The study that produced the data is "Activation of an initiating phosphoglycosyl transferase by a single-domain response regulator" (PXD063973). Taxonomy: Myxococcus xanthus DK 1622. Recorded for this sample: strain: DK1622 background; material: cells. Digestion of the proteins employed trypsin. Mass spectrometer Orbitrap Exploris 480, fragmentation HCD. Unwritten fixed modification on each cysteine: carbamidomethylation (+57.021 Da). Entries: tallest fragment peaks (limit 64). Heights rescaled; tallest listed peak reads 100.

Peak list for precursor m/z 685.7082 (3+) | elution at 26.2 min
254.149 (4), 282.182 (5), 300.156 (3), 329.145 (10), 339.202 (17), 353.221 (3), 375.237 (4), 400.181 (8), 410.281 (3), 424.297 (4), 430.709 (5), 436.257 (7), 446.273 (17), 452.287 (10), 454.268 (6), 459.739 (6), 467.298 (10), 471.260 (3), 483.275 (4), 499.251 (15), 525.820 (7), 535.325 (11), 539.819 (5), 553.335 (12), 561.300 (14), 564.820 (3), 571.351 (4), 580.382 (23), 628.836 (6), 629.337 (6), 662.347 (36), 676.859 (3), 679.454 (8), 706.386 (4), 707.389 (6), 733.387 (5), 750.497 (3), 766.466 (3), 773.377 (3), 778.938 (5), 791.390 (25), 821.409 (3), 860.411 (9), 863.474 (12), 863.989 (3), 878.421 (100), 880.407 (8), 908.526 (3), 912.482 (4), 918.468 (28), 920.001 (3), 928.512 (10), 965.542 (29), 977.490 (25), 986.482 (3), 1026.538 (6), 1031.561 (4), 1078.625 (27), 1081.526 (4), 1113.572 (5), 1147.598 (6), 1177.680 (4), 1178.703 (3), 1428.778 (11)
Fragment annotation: 878.421 (y8), 662.347 (y6), 965.542 (b10), 1078.625 (b11), 977.490 (y9), 791.390 (y7), 446.273 (y4), 339.202 (internal-PLAG), 499.251 (b5), 561.300 (y5), 1428.778 (y14), 928.512 (y18++), 329.145 (b3), 452.287 (internal-PLAGL), 860.411 (y8-H2O), 400.181 (b4), 1147.598 (y11), 430.709 (y8-H2O++), 539.819 (b11++), 778.938 (y15++), 282.182 (internal-PLA), 375.237 (y3), 483.275 (b10++), 706.386 (b7-H2O), 908.526 (b9), 920.001 (y18-NH3++), 863.989 (y17++), 471.260 (a5), 300.156 (internal-EAV), 773.377 (y7-H2O)
Proposed peptide: AQEAVKPLAGLVSETDATVR
Chance of being right: 0.99
Runners-up: none
Modifications: none
Elemental formula: C88H151N25O31
Theoretical neutral mass: 2054.1008 Da
Bond coverage: 14 of 19
Protein match: PBS lyase HEAT-like repeat protein (MXAN_1397, Q1DCG9)
Protein positions: 303-322
Observed mass: 2054.103 Da
Stretches of unproven order: A1-Q2, P7-A9, T18-R20